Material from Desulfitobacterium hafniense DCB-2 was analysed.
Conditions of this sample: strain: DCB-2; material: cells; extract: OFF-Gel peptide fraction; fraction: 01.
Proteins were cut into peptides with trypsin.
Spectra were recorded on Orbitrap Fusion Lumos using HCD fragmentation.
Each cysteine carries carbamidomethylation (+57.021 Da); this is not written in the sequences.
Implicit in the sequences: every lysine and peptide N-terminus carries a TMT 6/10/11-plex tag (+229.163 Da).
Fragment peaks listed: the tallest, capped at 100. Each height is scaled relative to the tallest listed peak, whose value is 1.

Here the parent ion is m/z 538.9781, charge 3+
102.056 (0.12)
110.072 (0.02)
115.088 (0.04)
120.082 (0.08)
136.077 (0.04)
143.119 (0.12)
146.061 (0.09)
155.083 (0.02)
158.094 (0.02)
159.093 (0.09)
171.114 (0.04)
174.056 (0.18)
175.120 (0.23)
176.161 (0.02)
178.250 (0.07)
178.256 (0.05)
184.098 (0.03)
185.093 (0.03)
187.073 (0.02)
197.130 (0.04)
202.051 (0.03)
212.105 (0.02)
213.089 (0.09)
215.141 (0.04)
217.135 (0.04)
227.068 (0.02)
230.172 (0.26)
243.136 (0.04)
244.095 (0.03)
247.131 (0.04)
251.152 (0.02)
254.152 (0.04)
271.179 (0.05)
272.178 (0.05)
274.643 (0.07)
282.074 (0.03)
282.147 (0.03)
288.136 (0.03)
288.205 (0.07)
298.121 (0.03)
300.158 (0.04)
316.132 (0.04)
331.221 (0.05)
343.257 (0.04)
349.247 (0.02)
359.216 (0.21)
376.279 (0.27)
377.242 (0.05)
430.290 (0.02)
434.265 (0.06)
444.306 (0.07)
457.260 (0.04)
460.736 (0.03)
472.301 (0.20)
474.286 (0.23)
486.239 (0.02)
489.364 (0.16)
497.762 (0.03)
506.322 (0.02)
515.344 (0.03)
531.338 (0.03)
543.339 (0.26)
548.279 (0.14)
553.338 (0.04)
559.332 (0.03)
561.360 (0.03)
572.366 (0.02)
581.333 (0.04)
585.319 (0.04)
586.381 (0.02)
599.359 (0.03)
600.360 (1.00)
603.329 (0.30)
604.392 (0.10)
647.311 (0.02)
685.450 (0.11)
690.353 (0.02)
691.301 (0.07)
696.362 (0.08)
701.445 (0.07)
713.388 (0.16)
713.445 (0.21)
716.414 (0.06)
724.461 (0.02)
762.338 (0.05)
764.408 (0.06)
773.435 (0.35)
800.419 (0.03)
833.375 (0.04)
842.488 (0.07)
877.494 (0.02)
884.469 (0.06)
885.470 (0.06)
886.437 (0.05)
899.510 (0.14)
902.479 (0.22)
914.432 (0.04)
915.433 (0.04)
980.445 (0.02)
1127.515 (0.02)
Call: EIAGIEGIEWIR
Probability correct: 99%
Modified residues: only the fixed ones
Molecular formula: C71[13C]4H120N17[15N]O21
Monoisotopic mass: 1613.8980 Da
Error: +9.0 ppm
Explained intensity: 61%
Protein: Ribosomal protein uS12 methylthiotransferase RimO (rimO, B8G086)
Protein positions: 221-232
Order not shown by the fragments: none
Peak assignments: 175.120: y1 | 288.205: y2 | 474.286: y3 | 603.329: y4 | 716.414: y5 | 773.435: y6 | 902.479: y7 | 359.216: b1 | 472.301: b2 | 543.339: b3 | 600.360: b4 | 713.445: b5 | 842.488: b6 | 899.510: b7 | 158.094: y1-NH3 | 271.179: y2-NH3 | 457.260: y3-NH3 | 585.319: y4-H2O | 884.469: y7-H2O | 331.221: a1 | 444.306: a2 | 515.344: a3 | 572.366: a4 | 685.450: a5 | 143.119: internal-GI-CO | 171.114: internal-GI | 187.073: internal-EG | 215.141: internal-IE-CO | 243.136: internal-IE | 282.147: internal-GIE-H2O | 288.136: internal-EW-CO | 298.121: internal-EW-H2O | 300.158: internal-GIE | 316.132: internal-EW | 486.239: internal-GIEW | 102.056: imm(E) | 159.093: imm(W) | 230.172: cleaved tag | 885.470: y7-H2O M+1